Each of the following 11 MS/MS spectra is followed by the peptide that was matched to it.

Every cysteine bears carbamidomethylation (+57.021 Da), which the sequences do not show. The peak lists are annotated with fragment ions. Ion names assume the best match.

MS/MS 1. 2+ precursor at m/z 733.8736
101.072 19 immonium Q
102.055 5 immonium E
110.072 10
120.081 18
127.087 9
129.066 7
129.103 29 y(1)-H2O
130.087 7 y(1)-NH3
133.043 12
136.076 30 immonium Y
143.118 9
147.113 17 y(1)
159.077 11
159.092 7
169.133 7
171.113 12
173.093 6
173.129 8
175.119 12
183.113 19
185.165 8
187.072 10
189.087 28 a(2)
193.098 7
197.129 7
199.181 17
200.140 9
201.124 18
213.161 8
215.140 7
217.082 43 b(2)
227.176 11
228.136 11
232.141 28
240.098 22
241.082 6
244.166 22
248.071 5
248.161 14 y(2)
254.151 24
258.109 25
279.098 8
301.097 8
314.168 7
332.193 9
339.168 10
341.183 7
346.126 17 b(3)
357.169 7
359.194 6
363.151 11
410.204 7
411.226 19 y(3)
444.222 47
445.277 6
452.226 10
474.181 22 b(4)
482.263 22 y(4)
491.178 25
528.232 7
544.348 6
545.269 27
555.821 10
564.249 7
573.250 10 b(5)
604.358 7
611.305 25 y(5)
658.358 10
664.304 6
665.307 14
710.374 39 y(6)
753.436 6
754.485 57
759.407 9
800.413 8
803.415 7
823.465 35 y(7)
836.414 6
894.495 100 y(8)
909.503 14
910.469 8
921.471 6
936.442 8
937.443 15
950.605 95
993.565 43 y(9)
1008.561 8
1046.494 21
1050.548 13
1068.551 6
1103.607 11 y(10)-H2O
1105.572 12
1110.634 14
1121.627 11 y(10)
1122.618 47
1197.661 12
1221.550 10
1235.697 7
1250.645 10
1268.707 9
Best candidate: SEEQVALVEAYTK
Estimated probability: 99%
Calculated mass: 1465.7300 Da

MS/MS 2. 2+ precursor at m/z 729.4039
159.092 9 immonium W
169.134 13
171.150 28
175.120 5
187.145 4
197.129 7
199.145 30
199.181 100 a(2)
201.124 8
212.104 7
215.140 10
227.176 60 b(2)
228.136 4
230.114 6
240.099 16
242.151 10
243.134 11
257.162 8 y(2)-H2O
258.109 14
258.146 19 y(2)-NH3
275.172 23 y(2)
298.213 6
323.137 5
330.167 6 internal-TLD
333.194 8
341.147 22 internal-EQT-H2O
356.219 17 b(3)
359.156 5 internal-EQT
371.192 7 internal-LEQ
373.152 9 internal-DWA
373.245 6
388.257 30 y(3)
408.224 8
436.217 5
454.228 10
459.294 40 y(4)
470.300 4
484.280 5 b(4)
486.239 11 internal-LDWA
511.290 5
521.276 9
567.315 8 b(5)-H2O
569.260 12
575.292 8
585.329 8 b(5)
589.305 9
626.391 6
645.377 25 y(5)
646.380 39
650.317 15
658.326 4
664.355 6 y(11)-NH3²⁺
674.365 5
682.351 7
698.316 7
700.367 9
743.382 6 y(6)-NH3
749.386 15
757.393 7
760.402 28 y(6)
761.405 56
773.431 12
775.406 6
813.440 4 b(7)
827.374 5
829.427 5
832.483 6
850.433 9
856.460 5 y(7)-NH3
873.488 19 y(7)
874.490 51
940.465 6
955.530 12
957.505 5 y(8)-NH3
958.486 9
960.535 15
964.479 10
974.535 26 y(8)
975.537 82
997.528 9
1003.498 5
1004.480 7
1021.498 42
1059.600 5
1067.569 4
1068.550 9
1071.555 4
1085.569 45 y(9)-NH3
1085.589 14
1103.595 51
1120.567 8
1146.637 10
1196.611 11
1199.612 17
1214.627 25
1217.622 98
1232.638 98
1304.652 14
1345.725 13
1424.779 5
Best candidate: LLEQTLDWALQK
Estimated probability: 99%
Calculated mass: 1456.7926 Da

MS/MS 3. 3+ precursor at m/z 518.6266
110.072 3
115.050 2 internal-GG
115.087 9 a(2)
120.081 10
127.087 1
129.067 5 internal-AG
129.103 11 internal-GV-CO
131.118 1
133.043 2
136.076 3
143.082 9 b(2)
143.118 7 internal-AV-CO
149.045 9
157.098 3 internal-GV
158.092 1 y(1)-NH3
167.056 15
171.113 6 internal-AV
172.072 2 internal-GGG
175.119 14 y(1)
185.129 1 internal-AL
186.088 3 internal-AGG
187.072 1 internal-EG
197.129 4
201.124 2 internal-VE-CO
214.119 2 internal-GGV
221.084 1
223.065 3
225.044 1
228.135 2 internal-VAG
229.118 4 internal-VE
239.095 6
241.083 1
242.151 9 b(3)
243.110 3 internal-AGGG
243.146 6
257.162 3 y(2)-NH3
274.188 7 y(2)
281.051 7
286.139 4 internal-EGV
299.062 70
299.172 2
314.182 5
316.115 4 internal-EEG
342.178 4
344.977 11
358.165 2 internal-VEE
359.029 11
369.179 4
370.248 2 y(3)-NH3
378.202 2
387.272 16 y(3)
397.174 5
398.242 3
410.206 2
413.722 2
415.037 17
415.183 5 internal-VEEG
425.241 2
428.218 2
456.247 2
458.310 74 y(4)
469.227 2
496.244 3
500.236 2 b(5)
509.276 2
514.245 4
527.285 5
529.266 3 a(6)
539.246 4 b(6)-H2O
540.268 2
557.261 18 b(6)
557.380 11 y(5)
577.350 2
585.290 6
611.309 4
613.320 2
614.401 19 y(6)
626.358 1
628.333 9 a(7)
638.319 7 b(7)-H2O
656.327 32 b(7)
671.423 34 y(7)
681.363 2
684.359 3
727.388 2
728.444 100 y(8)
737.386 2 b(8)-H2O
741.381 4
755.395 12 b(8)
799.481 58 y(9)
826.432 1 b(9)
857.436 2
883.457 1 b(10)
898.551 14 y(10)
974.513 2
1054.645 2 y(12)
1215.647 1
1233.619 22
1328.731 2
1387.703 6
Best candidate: AAVEEGVVAGGGVALVR
Estimated probability: 99%
Calculated mass: 1552.8573 Da

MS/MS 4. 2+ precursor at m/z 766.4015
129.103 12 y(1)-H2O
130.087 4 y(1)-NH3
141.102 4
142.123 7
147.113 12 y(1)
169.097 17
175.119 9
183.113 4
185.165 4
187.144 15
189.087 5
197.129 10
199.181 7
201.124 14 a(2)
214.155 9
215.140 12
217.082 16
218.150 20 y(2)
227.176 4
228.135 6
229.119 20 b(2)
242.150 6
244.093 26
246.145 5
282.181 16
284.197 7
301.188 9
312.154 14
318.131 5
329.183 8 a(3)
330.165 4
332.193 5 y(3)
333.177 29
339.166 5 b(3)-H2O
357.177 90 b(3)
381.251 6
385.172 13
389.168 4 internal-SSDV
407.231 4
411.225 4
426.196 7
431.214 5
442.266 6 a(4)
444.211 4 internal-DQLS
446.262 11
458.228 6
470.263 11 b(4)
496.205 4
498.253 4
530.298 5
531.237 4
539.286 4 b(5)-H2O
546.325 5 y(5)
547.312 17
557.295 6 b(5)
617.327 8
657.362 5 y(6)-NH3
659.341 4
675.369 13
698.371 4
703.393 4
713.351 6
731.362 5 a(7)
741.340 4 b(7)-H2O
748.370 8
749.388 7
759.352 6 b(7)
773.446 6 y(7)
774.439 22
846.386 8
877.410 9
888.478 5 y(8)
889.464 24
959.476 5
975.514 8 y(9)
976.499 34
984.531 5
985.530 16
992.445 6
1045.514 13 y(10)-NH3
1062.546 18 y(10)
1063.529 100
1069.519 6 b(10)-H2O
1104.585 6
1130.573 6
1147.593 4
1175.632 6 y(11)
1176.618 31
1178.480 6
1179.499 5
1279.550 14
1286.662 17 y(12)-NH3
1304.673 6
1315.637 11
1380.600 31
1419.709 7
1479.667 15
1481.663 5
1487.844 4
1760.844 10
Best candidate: IDQLSSDVQTLNAK
Estimated probability: 99%
Calculated mass: 1530.7890 Da

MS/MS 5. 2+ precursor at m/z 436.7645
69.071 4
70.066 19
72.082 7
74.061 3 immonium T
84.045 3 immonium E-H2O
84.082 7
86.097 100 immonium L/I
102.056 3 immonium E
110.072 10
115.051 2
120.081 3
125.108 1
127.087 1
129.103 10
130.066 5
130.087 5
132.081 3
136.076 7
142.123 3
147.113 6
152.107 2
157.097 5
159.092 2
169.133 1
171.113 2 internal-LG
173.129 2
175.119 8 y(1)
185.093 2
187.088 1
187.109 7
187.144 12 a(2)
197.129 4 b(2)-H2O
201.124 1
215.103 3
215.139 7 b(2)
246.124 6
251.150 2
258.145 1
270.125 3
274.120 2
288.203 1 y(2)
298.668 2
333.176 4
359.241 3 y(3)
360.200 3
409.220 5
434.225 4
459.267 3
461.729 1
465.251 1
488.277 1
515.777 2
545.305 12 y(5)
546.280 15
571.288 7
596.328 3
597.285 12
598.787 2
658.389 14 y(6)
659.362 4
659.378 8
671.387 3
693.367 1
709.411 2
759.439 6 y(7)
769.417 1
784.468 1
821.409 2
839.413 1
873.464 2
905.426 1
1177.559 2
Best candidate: LTLGEALR
Estimated probability: 99%
Calculated mass: 871.5127 Da

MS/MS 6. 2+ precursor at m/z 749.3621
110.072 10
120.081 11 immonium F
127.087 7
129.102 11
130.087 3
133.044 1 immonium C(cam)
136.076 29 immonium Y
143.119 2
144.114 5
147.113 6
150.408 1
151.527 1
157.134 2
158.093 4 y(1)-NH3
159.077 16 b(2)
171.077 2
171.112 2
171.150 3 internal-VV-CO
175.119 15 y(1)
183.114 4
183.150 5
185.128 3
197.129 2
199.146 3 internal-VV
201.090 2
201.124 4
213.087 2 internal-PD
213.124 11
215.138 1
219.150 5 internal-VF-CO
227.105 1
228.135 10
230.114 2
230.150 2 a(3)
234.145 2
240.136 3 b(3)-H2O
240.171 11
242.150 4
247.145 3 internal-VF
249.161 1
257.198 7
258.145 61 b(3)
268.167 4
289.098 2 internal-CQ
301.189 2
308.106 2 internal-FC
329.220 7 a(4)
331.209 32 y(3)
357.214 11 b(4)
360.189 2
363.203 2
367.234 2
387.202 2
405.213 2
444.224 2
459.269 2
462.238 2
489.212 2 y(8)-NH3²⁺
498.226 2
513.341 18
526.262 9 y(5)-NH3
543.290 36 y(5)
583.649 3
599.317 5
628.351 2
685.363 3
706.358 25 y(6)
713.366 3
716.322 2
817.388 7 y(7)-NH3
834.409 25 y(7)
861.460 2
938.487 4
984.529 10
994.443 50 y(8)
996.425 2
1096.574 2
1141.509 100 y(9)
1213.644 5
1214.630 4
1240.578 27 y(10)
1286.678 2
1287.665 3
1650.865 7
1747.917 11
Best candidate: TGVVFCQYPDGVR
Estimated probability: 99%
Calculated mass: 1496.7082 Da

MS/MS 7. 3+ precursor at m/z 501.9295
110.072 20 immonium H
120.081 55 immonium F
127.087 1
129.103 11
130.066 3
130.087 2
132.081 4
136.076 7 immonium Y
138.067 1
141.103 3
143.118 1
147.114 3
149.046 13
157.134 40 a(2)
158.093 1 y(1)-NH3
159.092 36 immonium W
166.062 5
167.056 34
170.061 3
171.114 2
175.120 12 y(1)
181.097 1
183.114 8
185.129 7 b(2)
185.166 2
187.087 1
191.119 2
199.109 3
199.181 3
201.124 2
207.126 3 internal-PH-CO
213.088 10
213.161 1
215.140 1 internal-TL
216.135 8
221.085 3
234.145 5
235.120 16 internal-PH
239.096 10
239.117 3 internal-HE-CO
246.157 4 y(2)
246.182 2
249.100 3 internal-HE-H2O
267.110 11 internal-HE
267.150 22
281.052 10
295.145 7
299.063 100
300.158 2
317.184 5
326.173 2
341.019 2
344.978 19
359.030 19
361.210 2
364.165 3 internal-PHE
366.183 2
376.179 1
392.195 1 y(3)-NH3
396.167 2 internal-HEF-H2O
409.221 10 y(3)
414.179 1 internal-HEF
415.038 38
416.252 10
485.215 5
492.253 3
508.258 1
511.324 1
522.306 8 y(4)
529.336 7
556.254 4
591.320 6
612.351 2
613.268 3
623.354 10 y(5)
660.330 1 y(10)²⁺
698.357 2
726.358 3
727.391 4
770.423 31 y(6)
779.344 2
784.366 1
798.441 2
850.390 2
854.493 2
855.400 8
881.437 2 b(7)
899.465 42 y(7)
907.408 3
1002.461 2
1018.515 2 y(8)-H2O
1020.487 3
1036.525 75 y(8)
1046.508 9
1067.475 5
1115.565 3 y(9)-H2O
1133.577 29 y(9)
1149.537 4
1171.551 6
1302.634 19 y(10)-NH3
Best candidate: ALWPHEFTLYAR
Estimated probability: 99%
Calculated mass: 1502.7670 Da

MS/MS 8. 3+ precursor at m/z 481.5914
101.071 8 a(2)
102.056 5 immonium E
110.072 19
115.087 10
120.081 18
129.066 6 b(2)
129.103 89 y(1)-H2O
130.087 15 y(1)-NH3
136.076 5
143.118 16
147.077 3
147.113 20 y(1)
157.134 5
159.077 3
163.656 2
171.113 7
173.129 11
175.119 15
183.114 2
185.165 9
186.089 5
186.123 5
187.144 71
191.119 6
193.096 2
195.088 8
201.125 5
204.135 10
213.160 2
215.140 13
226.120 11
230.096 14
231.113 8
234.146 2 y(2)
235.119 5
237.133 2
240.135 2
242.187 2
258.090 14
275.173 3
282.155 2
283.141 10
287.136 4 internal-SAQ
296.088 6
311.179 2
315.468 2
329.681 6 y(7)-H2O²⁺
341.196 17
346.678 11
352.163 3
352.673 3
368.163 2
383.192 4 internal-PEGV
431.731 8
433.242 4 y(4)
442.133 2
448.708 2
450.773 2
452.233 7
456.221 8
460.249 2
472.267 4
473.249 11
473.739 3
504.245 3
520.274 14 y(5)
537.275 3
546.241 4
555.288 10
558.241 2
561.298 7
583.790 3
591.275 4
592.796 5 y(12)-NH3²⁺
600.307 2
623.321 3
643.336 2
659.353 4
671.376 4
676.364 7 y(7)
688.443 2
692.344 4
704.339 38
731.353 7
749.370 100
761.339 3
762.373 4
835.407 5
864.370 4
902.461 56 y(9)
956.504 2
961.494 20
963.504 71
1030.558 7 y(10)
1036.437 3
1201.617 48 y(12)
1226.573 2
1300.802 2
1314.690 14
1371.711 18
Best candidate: AGIGNKPEGVSAQSK
Estimated probability: 99%
Calculated mass: 1441.7525 Da

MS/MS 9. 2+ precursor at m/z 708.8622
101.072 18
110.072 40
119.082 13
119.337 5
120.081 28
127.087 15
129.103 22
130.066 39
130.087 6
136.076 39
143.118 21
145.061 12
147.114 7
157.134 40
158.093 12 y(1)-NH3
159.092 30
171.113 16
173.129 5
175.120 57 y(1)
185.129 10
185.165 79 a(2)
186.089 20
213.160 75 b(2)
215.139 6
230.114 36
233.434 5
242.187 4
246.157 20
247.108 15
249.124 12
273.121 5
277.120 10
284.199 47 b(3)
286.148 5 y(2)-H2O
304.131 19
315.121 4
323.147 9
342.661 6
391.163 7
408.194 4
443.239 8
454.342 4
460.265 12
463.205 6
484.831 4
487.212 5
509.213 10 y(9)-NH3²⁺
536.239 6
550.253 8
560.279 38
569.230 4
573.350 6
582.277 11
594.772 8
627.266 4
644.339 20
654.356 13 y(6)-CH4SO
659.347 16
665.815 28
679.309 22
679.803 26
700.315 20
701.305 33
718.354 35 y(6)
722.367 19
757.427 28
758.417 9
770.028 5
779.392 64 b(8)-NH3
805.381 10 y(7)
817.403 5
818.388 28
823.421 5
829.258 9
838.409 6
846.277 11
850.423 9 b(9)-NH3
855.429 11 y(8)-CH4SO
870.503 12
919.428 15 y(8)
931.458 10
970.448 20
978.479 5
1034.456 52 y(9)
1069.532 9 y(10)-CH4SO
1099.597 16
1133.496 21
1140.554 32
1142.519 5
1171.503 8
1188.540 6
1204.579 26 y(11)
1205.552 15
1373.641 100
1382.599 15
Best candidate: IVAVDNSPAM(+15.99)VER
Estimated probability: 99%
Calculated mass: 1415.7079 Da

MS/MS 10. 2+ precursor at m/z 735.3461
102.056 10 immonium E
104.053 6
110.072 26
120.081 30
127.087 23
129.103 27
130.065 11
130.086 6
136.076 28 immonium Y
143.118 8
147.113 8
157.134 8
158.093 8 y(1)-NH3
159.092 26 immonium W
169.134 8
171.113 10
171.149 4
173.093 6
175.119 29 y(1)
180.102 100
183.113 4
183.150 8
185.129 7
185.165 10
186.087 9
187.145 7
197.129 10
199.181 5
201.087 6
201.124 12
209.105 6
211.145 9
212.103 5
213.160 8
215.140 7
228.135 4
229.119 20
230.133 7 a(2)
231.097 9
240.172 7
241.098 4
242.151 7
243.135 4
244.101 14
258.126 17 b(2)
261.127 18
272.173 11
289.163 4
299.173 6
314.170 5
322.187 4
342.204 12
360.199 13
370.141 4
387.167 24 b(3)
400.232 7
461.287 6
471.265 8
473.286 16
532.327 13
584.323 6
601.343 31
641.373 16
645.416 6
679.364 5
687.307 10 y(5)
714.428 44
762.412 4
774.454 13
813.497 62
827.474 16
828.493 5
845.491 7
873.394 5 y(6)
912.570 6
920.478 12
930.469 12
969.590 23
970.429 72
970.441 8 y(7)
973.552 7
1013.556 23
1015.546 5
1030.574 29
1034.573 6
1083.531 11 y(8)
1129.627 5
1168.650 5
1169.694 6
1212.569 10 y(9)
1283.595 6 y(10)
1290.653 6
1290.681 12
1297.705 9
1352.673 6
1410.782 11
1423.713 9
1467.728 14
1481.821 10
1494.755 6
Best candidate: WAELPWGEYYR
Estimated probability: 90%
Calculated mass: 1468.6776 Da

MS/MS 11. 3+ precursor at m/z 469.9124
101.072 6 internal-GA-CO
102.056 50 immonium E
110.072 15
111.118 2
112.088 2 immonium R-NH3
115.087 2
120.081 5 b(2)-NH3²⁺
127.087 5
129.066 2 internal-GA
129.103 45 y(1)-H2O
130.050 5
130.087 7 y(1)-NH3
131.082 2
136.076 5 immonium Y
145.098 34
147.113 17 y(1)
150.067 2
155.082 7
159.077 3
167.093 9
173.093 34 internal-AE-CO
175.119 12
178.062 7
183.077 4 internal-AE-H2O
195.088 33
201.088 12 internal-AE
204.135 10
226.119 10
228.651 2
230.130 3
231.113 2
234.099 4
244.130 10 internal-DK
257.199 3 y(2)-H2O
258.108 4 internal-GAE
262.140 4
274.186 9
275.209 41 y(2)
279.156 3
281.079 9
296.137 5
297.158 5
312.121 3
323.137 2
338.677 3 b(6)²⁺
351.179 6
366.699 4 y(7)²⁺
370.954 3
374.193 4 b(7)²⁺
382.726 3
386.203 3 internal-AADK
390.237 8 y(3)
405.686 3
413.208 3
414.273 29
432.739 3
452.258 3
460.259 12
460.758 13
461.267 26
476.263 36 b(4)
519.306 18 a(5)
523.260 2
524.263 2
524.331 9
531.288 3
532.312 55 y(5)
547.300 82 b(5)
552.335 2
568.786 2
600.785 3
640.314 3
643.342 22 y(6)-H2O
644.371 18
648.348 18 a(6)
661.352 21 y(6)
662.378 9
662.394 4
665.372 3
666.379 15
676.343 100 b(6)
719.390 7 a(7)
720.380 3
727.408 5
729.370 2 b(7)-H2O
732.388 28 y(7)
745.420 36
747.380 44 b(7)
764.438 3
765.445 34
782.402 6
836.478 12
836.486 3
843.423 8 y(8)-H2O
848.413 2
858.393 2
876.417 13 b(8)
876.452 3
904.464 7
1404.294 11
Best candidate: RVYGAEAEAADKK
Estimated probability: 99%
Calculated mass: 1406.7154 Da

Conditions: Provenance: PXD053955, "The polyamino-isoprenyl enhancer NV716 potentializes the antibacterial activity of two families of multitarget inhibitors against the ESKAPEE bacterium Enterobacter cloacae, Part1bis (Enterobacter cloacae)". The sample originates from Enterobacter cloacae. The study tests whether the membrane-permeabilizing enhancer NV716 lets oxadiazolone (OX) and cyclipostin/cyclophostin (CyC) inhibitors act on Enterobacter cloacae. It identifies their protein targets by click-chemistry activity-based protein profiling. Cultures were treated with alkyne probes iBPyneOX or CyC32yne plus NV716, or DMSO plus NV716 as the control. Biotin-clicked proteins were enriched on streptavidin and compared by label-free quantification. Proteolysis: trypsin. Data acquired on Q Exactive Plus. Charge deconvolution was applied to those fragments whose charge was readable.